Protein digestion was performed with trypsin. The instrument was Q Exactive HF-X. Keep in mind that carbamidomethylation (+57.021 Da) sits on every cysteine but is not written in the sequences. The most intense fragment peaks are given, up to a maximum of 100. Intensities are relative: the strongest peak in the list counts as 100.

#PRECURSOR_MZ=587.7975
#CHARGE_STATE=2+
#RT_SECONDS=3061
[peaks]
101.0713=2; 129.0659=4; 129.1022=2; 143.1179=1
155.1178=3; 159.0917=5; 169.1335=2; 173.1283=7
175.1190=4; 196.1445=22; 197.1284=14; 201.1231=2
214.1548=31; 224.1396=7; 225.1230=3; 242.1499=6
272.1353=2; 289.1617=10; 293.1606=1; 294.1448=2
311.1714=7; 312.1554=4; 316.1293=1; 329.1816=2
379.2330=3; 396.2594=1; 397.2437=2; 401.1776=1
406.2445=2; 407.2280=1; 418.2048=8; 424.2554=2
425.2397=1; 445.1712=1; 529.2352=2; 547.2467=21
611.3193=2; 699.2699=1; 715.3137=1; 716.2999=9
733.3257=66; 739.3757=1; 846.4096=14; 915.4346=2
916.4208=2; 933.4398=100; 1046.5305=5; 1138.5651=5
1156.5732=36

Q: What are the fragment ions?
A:
101.0713  a1+
159.0917  immonium W
173.1283  internal IS-CO
175.1190  y1+
201.1231  internal IS
214.1548  a2+
224.1396  b2-H2O+
225.1230  b2-NH3+
242.1499  b2+
272.1353  y2-NH3+
289.1617  y2+
311.1714  b3-H2O+
312.1554  b3-NH3+
316.1293  internal WE
329.1816  b3+
401.1776  y3-NH3+
418.2048  y3+
424.2554  b4-H2O+
425.2397  b4-NH3+
445.1712  internal WEE
529.2352  y4-H2O+
547.2467  y4+
611.3193  b5-NH3+
715.3137  y5-H2O+
716.2999  y5-NH3+
733.3257  y5+
739.3757  b6-H2O+
846.4096  y6+
915.4346  y7-H2O+
916.4208  y7-NH3+
933.4398  y7+
1046.5305  y8+

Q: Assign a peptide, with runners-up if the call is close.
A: {"QISIWEENR": 0.99}

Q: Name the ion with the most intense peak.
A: The annotation at m/z 933.4398 is y7+, which stands for the last 7 residues (SIWEENR), charge 1+.